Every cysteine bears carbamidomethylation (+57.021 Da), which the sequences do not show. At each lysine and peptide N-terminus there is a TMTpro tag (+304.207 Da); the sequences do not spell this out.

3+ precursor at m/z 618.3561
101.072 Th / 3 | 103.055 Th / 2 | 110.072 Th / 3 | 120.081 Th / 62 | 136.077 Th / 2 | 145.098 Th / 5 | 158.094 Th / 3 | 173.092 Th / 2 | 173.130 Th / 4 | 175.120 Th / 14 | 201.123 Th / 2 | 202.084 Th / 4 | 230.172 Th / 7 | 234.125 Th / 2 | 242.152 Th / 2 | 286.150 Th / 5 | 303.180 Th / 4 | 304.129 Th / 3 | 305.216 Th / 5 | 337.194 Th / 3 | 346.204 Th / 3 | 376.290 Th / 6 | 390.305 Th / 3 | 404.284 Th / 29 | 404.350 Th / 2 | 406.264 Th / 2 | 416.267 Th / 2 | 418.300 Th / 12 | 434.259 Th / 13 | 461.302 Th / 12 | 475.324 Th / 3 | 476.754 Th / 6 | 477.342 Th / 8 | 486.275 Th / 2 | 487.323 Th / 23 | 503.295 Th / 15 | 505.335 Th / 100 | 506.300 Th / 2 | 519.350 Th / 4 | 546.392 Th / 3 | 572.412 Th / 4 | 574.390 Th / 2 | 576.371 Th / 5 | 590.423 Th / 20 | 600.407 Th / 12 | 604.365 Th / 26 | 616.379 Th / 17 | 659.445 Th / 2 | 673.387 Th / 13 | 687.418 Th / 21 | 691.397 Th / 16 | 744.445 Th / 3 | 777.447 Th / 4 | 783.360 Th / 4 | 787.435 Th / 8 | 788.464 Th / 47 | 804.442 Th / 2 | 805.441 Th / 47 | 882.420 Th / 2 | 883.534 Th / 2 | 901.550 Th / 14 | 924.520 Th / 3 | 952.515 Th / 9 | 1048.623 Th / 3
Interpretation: EAVSNFLTALSLQR (prob. 99%)
Modified residues: only the fixed ones; Formula: C76[13C]7H138N20[15N]2O25; Calculated monoisotopic mass: 1852.0379 Da; Precursor mass error: +4.6 ppm; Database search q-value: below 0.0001; From protein: PEX5-related protein (Pex5l, Q8C437); Position in protein: 501-514; Observed mass: 1852.046 Da; Stretches of unproven order: A2-V3
Annotation: Imm-Q at 101.072, Imm-F at 120.081, int(TA-CO) at 145.098, y1-NH3 at 158.094, int(TA) at 173.092, int(LS-CO) at 173.130, y1 at 175.120, int(LS) at 201.123, int(SN) at 202.084, int(LQ) at 242.152, y2-NH3 at 286.150, y2 at 303.180, tag ion at 305.216, a1 at 406.264, y3 at 416.267, b1 at 434.259, y4 at 503.295, a3 at 576.371, b3 at 604.365, y5 at 616.379, b4-H2O at 673.387, y6 at 687.418, b4 at 691.397, a5 at 777.447, b5-H2O at 787.435, y7 at 788.464, b5 at 805.441, y8-H2O at 883.534, y8 at 901.550, a6 at 924.520, b6 at 952.515, y9 at 1048.623

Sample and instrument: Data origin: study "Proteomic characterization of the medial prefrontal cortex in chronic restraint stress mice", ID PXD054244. Sample species: Mus musculus. Protease: trypsin. Spectra were acquired on Orbitrap Fusion Lumos.